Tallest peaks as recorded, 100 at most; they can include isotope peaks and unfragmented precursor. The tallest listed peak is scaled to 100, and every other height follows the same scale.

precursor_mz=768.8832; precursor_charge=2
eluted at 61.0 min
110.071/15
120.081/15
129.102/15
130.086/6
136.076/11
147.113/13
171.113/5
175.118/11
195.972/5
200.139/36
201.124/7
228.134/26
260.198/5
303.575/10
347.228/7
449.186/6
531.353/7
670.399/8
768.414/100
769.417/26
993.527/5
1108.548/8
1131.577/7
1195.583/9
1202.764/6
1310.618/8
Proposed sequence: NLNSDM(+15.99)DSILASLK, 99%
Modifications: oxidation on M6
Elemental formula: C63H109N17O25S
Calculated mass: 1535.7501 Da
Explained intensity: 38%
Cleavages seen: 8 of 13
Identified fragments:
129.10	y1-H2O
130.09	y1-NH3
147.11	y1
200.14	a2
201.12	internal-SI
228.13	b2
260.20	y2
347.23	y3
531.35	y5
993.53	y9
1108.55	y10
1195.58	y11

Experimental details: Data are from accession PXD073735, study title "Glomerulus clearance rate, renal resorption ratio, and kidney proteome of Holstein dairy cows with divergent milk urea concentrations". The biological source of the sample is Bos taurus. Conditions of this sample: strain: German Holstein; material: kidney cortex and medulla; medium: total mixed ration, 15% crude protein. Digestion: trypsin. The mass spectrometer used for acquisition was Q Exactive HF.